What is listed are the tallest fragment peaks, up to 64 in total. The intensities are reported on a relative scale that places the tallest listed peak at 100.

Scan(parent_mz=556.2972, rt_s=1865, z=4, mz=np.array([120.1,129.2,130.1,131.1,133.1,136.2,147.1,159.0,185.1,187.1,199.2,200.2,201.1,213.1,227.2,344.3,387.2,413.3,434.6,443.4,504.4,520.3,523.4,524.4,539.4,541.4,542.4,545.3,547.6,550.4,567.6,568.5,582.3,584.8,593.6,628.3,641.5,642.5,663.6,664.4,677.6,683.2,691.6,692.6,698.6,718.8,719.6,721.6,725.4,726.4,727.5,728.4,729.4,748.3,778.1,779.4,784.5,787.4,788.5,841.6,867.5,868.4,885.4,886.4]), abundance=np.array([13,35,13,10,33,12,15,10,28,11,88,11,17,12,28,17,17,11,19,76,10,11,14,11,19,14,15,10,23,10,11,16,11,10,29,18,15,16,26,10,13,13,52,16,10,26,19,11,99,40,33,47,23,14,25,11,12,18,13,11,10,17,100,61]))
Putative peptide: KPAEIEEYKPPVISVEHEK, 0.99
Modified residues: none | Molecular formula: C101H160N24O32 | Monoisotopic mass: 2221.1630 Da | Mass error: -1.5 ppm | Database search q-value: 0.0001 | Protein: Calnexin (A0A913YSJ0) | Protein positions: 61-79 | Measured neutral mass: 2221.160 Da | Order taken from the database: K1-I5, E7-P10, P11-V12, H17-E18
Ions assigned: {"y1 +K": 147.1, "y3 +HE": 413.3, "y4 +E": 542.4, "y5 +V": 641.5, "y6 +S": 728.4, "y7 +I": 841.6, "y13 2+": 778.1, "b5": 539.4, "b10 2+": 593.6, "b12 2+ +PV": 691.6, "y1-H2O": 129.2, "b7-H2O": 779.4, "imm. Y": 136.2, "y6 iso1": 729.4}

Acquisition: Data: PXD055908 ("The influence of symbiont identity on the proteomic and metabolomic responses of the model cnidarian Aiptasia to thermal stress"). Species of origin: Exaiptasia diaphana. Conditions of this sample: material: host tissue fraction (symbionts removed). The protein sample was treated with trypsin for digestion. Spectra from Orbitrap Fusion Lumos, fragmentation method HCD. Fragment m/z values are accurate only to about 0.5.